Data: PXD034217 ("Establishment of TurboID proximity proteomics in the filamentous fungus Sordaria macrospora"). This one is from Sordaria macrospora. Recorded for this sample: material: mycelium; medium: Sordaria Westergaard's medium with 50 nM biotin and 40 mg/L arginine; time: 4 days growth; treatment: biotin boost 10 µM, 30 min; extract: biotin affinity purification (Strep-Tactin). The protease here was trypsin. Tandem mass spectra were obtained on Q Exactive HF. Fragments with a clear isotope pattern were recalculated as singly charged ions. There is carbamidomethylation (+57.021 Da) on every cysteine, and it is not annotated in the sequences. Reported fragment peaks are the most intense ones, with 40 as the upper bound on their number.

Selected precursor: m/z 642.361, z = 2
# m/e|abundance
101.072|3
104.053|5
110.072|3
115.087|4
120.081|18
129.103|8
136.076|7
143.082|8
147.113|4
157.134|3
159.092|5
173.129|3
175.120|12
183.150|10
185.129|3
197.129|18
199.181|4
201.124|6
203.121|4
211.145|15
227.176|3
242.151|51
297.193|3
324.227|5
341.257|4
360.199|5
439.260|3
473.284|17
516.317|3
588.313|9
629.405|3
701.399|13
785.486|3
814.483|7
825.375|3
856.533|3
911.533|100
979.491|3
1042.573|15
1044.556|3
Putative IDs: {"AAVMPLLDLGQR": 0.99}
Monoisotopic mass: 1282.7067 Da
Matched intensity: 72%
Protein's organism: Sordaria macrospora
Order taken from the database: G10-Q11
Marked peaks: 101.072: immonium Q, 104.053: immonium M, 115.087: a2, 143.082: b2, 175.120: y1, 183.150: internal PL-CO, 199.181: internal LL-CO, 211.145: internal PL, 227.176: internal LL, 242.151: b3, 324.227: internal PLL, 360.199: y3, 439.260: internal PLLD, 473.284: y4, 588.313: y5, 701.399: y6, 814.483: y7, 911.533: y8, 1042.573: y9